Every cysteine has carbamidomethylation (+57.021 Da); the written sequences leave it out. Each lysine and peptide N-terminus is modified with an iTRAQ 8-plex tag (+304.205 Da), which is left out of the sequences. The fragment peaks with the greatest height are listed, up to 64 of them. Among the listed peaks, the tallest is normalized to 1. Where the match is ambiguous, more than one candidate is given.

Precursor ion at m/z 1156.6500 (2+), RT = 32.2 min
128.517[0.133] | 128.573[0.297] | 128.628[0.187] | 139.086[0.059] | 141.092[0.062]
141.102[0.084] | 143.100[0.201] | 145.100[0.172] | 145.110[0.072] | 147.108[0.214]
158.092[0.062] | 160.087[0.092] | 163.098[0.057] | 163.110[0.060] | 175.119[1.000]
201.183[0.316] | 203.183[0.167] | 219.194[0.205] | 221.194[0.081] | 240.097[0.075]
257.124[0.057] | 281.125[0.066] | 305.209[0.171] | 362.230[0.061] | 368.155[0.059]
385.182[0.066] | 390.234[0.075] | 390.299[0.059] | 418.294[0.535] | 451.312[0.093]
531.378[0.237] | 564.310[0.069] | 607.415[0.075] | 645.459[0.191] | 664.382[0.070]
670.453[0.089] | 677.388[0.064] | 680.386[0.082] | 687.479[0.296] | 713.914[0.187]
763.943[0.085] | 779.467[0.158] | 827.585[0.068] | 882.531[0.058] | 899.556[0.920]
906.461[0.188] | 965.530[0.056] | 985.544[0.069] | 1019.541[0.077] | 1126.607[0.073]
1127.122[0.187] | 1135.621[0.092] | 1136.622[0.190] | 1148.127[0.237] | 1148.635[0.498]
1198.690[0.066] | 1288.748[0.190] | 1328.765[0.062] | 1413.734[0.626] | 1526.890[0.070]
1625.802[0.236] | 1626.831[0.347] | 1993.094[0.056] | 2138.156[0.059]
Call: ILRPDLGEEVVQQQVER [firm, 99%]
Modifications: only the fixed ones
Share of listed intensity explained: 52%
Bonds covered: 8 of 16
Source protein: Small ribosomal subunit protein bS6 (rpsF, B0JSQ9)
Protein positions: 10-26
Cleavage: one end was not made by the enzyme
Order not shown by the fragments: P4-D5, L6-E8, V11-E16
What each peak is: 158.092 is y1-NH3, 175.119 is y1, 257.124 is int QQ, 305.209 is intact tag, 385.182 is int QQQ, 390.299 is a1, 418.294 is b1, 531.378 is b2, 664.382 is b9++, 670.453 is b3-NH3, 687.479 is b3, 713.914 is b10++, 882.531 is b5-NH3, 899.556 is b5, 985.544 is y8, 1148.127 is precursor-NH3++, 1148.635 is precursor-NH3++ isotope, 1198.690 is b8, 1413.734 is y12, 1625.802 is y14, 2138.156 is b16

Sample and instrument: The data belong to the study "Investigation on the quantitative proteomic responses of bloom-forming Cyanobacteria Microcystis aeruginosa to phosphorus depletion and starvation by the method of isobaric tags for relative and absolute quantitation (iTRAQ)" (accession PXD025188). Sample organism: Microcystis aeruginosa. Recorded for this sample: strain: FACHB-905; material: cells; medium: BG-11 with varied phosphorus; time: 7 days; mixed conditions: phosphorus 5.4 mg/L (2 replicates), 0.054 mg/L (3 replicates), 0 mg/L (3 replicates); fraction: SCX fraction 10. The sample was digested using trypsin. Data were collected with HCD fragmentation on Q Exactive HF.